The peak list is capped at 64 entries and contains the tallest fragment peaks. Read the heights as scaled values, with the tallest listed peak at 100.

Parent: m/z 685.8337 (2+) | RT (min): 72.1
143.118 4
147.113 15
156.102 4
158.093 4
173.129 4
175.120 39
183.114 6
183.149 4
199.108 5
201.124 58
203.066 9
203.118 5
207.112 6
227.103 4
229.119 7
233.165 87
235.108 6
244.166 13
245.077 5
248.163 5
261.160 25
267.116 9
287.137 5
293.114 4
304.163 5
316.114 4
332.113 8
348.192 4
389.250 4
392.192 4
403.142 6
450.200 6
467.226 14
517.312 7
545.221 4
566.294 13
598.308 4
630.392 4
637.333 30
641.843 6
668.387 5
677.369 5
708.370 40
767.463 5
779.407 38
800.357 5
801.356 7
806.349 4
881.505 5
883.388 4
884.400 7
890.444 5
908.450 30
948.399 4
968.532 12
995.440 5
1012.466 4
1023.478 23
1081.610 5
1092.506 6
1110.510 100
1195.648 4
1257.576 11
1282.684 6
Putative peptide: LFSDEAAAVYER
Reliability: very strong
Lower-ranked matches: n/a
Modified residues: none
Formula: C61H91N15O21
Calculated monoisotopic mass: 1369.6514 Da
Mass error: +1.1 ppm
Share of listed intensity explained: 65%
Order not fixed by the main ion series: none
Peak assignments: 158.09 -> y1-NH3+, 175.12 -> y1+, 203.07 -> SD internal, 207.11 -> FS-CO internal, 233.17 -> a2+, 235.11 -> FS internal, 245.08 -> DE internal, 261.16 -> b2+, 287.14 -> y2-NH3+, 293.11 -> YE internal, 304.16 -> y2+, 316.11 -> DEA internal, 348.19 -> b3+, 450.20 -> y3-NH3+, 467.23 -> y3+, 566.29 -> y4+, 637.33 -> y5+, 708.37 -> y6+, 779.41 -> y7+, 890.44 -> y8-H2O+, 908.45 -> y8+, 1023.48 -> y9+, 1092.51 -> y10-H2O+, 1110.51 -> y10+, 1257.58 -> y11+

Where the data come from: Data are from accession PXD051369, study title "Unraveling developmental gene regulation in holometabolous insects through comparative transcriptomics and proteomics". Source species: Bombyx mori. Experimental condition: material: whole animal; time: pupa, day 3 post-pupation; stage: pupa. For digestion, trypsin was used. Instrument = Orbitrap Exploris 480; fragmentation = HCD.